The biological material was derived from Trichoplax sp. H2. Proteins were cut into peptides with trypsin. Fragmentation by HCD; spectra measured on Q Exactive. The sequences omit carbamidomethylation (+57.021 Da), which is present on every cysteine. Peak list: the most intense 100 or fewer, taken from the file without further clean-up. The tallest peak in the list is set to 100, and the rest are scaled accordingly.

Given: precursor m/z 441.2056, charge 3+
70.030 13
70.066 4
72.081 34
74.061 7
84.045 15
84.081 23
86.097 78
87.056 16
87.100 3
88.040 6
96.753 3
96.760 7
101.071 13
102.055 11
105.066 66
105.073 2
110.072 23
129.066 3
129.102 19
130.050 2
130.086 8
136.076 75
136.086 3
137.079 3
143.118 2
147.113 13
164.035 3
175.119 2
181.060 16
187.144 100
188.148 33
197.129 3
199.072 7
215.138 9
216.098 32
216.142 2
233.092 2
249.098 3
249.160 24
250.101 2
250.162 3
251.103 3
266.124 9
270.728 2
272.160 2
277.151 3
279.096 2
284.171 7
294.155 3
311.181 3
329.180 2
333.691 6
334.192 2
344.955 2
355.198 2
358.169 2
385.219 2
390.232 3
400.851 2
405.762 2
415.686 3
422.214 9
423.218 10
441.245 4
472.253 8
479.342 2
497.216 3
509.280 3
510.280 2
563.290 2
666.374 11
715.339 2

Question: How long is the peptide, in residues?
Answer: The peptide has 11 residues.

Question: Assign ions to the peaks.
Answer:
147.113 y1
74.061 y1 2+
284.171 y2
385.219 y3
472.253 y4
715.339 y6
358.169 y6 2+
415.686 y7 2+
497.216 y8 2+
216.098 b2
329.180 b3
129.102 y1-H2O
130.086 y1-NH3
199.072 b2-NH3
84.045 imm(E-H2O)
84.081 imm(K-NH3)
86.097 imm(L/I)
87.056 imm(N)
88.040 imm(D)
101.071 imm(Q)
102.055 imm(E)
110.072 imm(H)
136.076 imm(Y)
87.100 imm(L/I) isotope
137.079 imm(Y) isotope

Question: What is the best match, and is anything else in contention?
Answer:
1. SQLYDENSTHK, probability 0.99

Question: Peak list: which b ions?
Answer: b2 and b3.

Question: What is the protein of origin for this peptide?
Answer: Proteasome subunit alpha type (TRIADDRAFT_38289, B3S8J6, Trichoplax adhaerens), residues 53 to 63.